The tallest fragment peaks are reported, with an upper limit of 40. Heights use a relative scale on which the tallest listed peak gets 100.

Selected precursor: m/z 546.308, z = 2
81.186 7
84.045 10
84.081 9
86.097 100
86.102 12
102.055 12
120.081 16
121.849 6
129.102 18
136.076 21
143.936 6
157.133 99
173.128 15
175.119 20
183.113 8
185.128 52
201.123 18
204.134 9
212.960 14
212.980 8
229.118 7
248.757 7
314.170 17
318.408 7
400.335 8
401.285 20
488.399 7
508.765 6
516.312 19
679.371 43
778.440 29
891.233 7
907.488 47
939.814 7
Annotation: 175.119 (y1), 401.285 (y3), 516.312 (y4), 679.371 (y5), 778.440 (y6), 907.488 (y7), 185.128 (b2), 314.170 (b3), 157.133 (a2), 201.123 (int(EV-CO)), 229.118 (int(EV)), 84.045 (imm E-H2O), 86.097 (imm L/I), 102.055 (imm E), 136.076 (imm Y)
Proposed peptide: ALEVYDLIR 0.99
Modified residues: none
Elemental formula: C50H82N12O15
Matched intensity: 74%
Bonds covered: 6 of 8
Species: Bos taurus
Neutral mass: 1090.601 Da
Order taken from the database: A1-L2

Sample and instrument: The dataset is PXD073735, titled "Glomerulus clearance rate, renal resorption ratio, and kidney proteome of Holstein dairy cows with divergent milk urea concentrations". This sample is of Bos taurus origin. Recorded for this sample: strain: German Holstein; material: kidney cortex and medulla; medium: total mixed ration, 15% crude protein. Proteins were cut into peptides with trypsin. For these measurements the instrument was Q Exactive HF.